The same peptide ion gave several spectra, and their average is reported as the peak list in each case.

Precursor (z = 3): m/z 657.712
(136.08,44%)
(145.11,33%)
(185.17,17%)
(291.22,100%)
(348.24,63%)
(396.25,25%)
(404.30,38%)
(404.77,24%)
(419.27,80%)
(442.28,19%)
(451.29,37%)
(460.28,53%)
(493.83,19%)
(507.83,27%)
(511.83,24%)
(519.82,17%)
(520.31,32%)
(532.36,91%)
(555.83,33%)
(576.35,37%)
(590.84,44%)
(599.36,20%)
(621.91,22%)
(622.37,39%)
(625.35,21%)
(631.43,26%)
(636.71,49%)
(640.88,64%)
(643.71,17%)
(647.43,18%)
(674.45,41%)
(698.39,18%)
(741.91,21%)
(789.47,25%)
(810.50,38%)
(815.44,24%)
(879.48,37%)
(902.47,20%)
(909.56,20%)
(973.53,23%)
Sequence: [iTRAQ4plex]-K[iTRAQ4plex]LFNQFNC[Carbamidomethyl]VLAGK[iTRAQ4plex] [0.99]
Modified residues: an iTRAQ 4-plex tag on the N-terminus, an iTRAQ 4-plex tag on K1, carbamidomethylation on C8 and an iTRAQ 4-plex tag on K13; Order not shown by the fragments: K1-N4, F6-N7
Fragment matches: 145.11 is whole tag; 291.22 is y1; 348.24 is y2; 396.25 is b4 2+; 419.27 is y3; 460.28 is b5 2+; 532.36 is y4; 590.84 is b7 2+; 631.43 is y5

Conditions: Species sampled: Plasmodium falciparum. Ion dissociation was performed by HCD.